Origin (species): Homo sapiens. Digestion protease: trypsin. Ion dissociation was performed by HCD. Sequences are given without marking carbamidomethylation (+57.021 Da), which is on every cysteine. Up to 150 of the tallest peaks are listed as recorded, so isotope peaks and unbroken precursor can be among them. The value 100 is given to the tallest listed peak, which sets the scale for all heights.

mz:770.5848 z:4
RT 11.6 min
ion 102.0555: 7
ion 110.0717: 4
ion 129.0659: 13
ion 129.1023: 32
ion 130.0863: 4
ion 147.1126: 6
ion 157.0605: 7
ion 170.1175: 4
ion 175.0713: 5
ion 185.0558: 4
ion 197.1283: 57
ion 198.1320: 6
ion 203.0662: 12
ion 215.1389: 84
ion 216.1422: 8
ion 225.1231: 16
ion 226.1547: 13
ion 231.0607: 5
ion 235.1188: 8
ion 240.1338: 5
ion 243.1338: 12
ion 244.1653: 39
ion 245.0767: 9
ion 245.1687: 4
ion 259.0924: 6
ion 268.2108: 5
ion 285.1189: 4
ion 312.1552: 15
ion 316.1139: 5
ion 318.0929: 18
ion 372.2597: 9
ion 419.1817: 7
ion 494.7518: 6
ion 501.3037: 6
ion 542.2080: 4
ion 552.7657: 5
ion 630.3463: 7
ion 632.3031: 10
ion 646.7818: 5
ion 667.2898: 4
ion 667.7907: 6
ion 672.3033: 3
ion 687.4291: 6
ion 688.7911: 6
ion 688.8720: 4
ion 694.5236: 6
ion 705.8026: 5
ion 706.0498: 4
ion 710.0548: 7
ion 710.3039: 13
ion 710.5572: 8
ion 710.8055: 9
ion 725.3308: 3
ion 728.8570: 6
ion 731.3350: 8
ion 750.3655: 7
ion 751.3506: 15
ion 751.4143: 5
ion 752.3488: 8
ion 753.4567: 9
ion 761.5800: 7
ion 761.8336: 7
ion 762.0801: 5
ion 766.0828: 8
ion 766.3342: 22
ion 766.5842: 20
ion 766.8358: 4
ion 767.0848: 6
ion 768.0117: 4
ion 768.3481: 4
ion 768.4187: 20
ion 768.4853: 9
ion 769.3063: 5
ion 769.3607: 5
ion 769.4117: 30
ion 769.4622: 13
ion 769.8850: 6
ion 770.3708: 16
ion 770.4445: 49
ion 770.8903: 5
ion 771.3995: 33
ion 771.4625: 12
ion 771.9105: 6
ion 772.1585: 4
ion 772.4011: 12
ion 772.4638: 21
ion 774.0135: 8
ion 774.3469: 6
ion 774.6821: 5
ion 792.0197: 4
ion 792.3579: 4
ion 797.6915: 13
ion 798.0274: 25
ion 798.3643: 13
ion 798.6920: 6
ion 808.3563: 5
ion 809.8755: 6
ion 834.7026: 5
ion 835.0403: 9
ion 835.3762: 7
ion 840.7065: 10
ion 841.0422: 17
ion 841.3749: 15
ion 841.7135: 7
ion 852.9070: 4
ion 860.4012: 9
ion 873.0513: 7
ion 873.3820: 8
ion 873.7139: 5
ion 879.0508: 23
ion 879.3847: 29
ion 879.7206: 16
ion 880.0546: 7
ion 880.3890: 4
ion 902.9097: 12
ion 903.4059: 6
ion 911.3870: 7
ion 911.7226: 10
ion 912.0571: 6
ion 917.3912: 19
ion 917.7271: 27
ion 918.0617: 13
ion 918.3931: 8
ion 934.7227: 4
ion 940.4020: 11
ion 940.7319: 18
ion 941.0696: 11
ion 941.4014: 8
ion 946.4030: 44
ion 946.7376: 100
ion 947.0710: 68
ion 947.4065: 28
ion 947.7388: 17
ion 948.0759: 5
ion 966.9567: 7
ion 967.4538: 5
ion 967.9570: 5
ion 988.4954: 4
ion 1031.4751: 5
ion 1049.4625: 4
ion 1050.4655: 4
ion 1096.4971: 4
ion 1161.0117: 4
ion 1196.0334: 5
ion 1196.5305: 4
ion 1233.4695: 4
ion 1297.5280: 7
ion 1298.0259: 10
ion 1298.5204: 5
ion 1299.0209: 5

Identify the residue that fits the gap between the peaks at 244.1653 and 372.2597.
The separation is 128.0944, consistent with lysine (K) at residue mass 128.0950.

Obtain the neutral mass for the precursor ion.
Using (m/z − 1.00728) × 4, the mass is 3078.310 Da.

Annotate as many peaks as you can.
y1 +K (147.1126) | y2 +P (244.1653) | y3 +K (372.2597) | y4 +E (501.3037) | y5 +E (630.3463) | y7 +DD (860.4012) | y8 +K (988.4954) | y8 2+ (494.7518) | y13 2+ (809.8755) | y15 2+ +GE (902.9097) | y16 2+ +K (966.9567) | y17 2+ +E (1031.4751) | y19 3+ +EE (774.0135) | y20 2+ +A (1196.0334) | y20 3+ (797.6915) | y21 3+ +E (840.7065) | y22 3+ +D (879.0508) | y23 3+ +D (917.3912) | y24 3+ +S (946.4030) | y24 4+ (710.0548) | b2 +EI (243.1338) | y1-H2O (129.1023) | y1-NH3 (130.0863) | y2-H2O (226.1547) | y11-H2O 2+ (672.3033) | b2-H2O (225.1231) | b3-H2O (312.1552) | b5-H2O (542.2080) | a1 (102.0555) | a2 (215.1389) | prec-H2O 4+ (766.0828) | prec-NH3 4+ (766.3342) | internal DEA (316.1139) | internal SDD (318.0929) | a2 13C (216.1422) | y2 13C (245.1687) | y24 4+ 13C (710.3039) | y24 4+ 13C2 (710.5572) | y24 4+ 13C3 (710.8055) | prec-NH3 4+ 13C (766.5842) | prec-NH3 4+ 13C2 (766.8358) | prec-NH3 4+ 13C3 (767.0848) | y19 3+ 13C (774.3469) | y19 3+ 13C2 (774.6821) | y20 3+ 13C (798.0274) | y20 3+ 13C2 (798.3643) | y20 3+ 13C3 (798.6920) | y21 3+ 13C (841.0422) | y21 3+ 13C2 (841.3749) | y21 3+ 13C3 (841.7135) | y22 3+ 13C (879.3847) | y22 3+ 13C2 (879.7206) | y22 3+ 13C3 (880.0546) | y15 2+ 13C (903.4059) | y23 3+ 13C (917.7271) | y23 3+ 13C2 (918.0617) | y23 3+ 13C3 (918.3931) | y24 3+ 13C (946.7376) | y24 3+ 13C2 (947.0710) | y24 3+ 13C3 (947.4065) | y16 2+ 13C (967.4538) | y16 2+ 13C2 (967.9570) | y20 2+ 13C (1196.5305)

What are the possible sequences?
EISDDEAEEEKGEKEEEDKDDEEKPK, probability 99%